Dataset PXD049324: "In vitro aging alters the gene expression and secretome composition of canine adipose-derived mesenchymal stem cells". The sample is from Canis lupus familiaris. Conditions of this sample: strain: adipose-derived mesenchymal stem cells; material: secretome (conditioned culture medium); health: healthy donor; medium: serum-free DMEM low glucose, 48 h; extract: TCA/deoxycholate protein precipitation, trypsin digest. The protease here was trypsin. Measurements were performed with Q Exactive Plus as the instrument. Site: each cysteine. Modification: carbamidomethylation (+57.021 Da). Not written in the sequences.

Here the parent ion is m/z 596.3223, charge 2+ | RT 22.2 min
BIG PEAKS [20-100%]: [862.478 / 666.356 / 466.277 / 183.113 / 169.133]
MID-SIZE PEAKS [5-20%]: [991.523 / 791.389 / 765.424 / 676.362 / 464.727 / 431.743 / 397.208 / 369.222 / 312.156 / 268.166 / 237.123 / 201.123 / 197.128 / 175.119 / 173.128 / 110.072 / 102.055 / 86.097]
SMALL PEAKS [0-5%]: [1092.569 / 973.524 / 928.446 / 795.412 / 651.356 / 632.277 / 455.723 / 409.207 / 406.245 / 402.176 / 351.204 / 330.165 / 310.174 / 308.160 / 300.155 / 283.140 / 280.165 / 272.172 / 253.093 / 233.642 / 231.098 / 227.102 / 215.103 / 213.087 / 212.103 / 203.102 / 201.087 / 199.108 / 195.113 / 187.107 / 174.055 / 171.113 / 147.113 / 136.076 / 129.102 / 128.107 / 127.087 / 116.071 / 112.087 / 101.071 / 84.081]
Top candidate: VTEPVAEPPPR
Confidence: 0.99
Also possible: none
Modified residues: none; Chemical formula: C53H86N14O17; Monoisotopic mass: 1190.6295 Da; Error: +0.4 ppm; Explained intensity: 75%; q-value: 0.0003; From protein: Matrix remodeling-associated protein 8 (MXRA8, A0A8P0NKC9); Taxon: Canis lupus; Order not shown by the fragments: A6-E7
Annotation:
102.055: E immonium
112.087: R-NH3 immonium
169.133: internal-PV-CO
171.113: internal-VA
173.128: a2
175.119: y1
183.113: b2-H2O
195.113: internal-PP
197.128: internal-PV
199.108: internal-EP-CO
201.087: internal-AE
201.123: b2
203.102: internal-TE-CO
213.087: internal-TE-H2O
227.102: internal-EP
231.098: internal-TE
268.166: internal-PVA
272.172: y2
300.155: internal-VAE
312.156: b3-H2O
330.165: b3
369.222: y3
397.208: internal-EPVA
409.207: b4-H2O
431.743: y8++
466.277: y4
666.356: y6
765.424: y7
862.478: y8
991.523: y9
1092.569: y10